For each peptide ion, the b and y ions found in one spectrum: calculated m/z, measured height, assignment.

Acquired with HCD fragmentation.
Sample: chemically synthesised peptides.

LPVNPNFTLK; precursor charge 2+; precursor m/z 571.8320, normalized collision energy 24
#1 515.290 999 y9++
#2 833.452 290 y7+
#3 719.409 270 y6+
#4 932.520 260 y8+
#5 211.144 140 b2+
#6 424.255 100 b4+
#7 1029.573 70 y9+
#8 147.113 60 y1+
#9 310.213 60 b3+
#10 996.551 30 b9+
#11 260.197 20 y2+
#12 361.245 20 y3+
#13 466.764 20 y8++
#14 883.467 20 b8+

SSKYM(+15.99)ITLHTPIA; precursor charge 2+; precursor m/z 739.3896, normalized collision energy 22
#1 300.192 999 y3+
#2 694.866 919 b12++
#3 1178.587 539 b10+
#4 695.874 350 y12++
#5 589.797 270 b10++
#6 401.239 250 y4+
#7 726.349 180 b6+
#8 1077.540 140 b9+
#9 1175.613 140 y10+
#10 652.358 100 y11++
#11 466.230 90 b4+
#12 638.324 90 b11++
#13 303.166 80 b3+
#14 752.430 80 y7+
#15 865.514 60 y8+
#16 940.481 60 b8+
#17 1012.550 60 y9+
#18 538.298 50 y5+
#19 651.382 50 y6+

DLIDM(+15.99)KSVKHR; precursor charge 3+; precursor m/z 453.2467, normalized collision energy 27
#1 565.311 999 y9++
#2 508.769 490 y8++
#3 229.118 200 b2+
#4 451.255 200 y7++
#5 175.119 80 y1+
#6 626.373 70 y5+
#7 312.178 50 y2+
#8 440.273 40 y3+
#9 754.468 40 y6+
#10 342.202 20 b3+
#11 539.341 20 y4+
#12 621.853 20 y10++
#13 377.738 10 y6++
#14 592.311 10 b10++

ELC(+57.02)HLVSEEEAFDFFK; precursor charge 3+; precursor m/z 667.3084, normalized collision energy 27
#1 774.382 999 y6+
#2 703.345 809 y5+
#3 903.425 649 y7+
#4 752.376 509 b6+
#5 1032.467 400 y8+
#6 556.277 390 y4+
#7 653.308 290 b5+
#8 441.250 260 y3+
#9 294.181 220 y2+
#10 1097.493 210 b9+
#11 968.451 180 b8+
#12 147.113 160 y1+
#13 1248.542 150 y10+
#14 540.224 140 b4+
#15 839.408 130 b7+
#16 352.176 90 y5++
#17 549.250 90 b9++
#18 613.772 90 b10++
#19 879.396 90 y14++
#20 1161.510 80 y9+
#21 243.134 60 b2+
#22 387.695 60 y6++
#23 484.729 50 b8++
#24 649.290 50 b11++
#25 327.157 40 b5++
#26 1226.536 40 b10+
#27 1297.573 30 b11+

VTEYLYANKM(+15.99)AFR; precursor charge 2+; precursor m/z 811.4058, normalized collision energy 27
#1 1016.498 999 y8+
#2 853.435 624 y7+
#3 646.826 375 y10++
#4 711.348 375 y11++
#5 761.872 375 y12++
#6 1129.582 375 y9+
#7 330.166 250 b3+
#8 493.229 250 b4+
#9 606.313 250 b5+
#10 782.398 250 y6+
#11 565.295 125 y9++
#12 1292.646 125 y10+

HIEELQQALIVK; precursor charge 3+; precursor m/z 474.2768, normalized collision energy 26
#1 509.235 999 b4+
#2 671.445 669 y6+
#3 622.320 599 b5+
#4 543.386 440 y5+
#5 750.378 190 b6+
#6 246.181 170 y2+
#7 472.349 160 y4+
#8 359.265 150 y3+
#9 251.150 140 b2+
#10 147.113 130 y1+
#11 375.693 120 b6++
#12 311.663 110 b5++
#13 439.722 100 b7++
#14 799.504 100 y7+
#15 380.193 90 b3+
#16 475.241 70 b8++
#17 1062.558 50 b9+
#18 400.255 40 y7++
#19 531.783 30 b9++
#20 878.437 30 b7+
#21 949.474 30 b8+
#22 336.226 20 y6++